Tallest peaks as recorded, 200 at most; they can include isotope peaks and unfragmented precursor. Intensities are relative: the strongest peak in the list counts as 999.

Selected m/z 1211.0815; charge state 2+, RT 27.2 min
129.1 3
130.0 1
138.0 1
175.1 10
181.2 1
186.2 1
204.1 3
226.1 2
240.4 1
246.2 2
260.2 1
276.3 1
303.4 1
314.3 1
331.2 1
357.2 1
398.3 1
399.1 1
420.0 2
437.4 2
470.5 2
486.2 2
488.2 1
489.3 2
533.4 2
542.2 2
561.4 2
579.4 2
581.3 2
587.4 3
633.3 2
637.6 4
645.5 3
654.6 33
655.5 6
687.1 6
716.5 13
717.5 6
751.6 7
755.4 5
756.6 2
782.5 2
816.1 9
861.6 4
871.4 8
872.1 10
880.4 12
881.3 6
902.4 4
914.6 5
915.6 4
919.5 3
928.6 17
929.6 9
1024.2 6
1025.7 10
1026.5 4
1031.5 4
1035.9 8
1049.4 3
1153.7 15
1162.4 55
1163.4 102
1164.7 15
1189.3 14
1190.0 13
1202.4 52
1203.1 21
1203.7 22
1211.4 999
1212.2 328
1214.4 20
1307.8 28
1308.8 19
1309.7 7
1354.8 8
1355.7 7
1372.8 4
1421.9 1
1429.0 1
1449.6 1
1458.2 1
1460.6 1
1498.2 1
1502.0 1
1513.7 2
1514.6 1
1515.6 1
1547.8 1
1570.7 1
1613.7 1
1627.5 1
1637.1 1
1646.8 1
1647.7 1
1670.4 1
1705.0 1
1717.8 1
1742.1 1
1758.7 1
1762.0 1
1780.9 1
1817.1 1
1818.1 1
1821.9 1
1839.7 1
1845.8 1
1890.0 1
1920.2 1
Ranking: {"SSISGTEEEEVPFTPDEQKRR": "very high, 99%"}
Elemental formula: C101H161N29O40; Theoretical neutral mass: 2420.1456 Da; Mass error: +1.2 ppm; Share of listed intensity explained: 9%; Bond coverage: 9 of 20; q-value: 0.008; Precursor neutral mass: 2420.148 Da; Order not fixed by the main ion series: S1-S4, G5-E7, P12-T14, P15-D16, Q18-R21
Fragment matches: y_4 587.4, y_5 716.5, y_7 928.6, y_10++ 637.6, y_11 1372.8, y_11++ 687.1, y_12++ 751.6, y_13++ 816.1, y_14++ 880.4, y_17++ 1024.2, b_10 1049.4, y_11-H2O 1354.8, y_14-H2O++ 871.4, b_9-H2O 902.4, b_10-H2O 1031.5, prec-H2O++ 1202.4, y_5 isotope 717.5, y_7 isotope 929.6

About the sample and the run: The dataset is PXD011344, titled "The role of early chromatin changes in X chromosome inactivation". The analysed material came from Mus musculus. Conditions of this sample: strain: TX1072 female embryonic stem cell line or derived clone; material: embryonic stem cell nuclear extract; extract: anti-FLAG immunoprecipitation, on-bead digest. Enzymatic digestion was performed using trypsin. The peptide ions were fragmented by HCD; the mass spectrometer was Orbitrap Fusion. Low-resolution MS/MS; allow 0.5 m/z on fragment masses.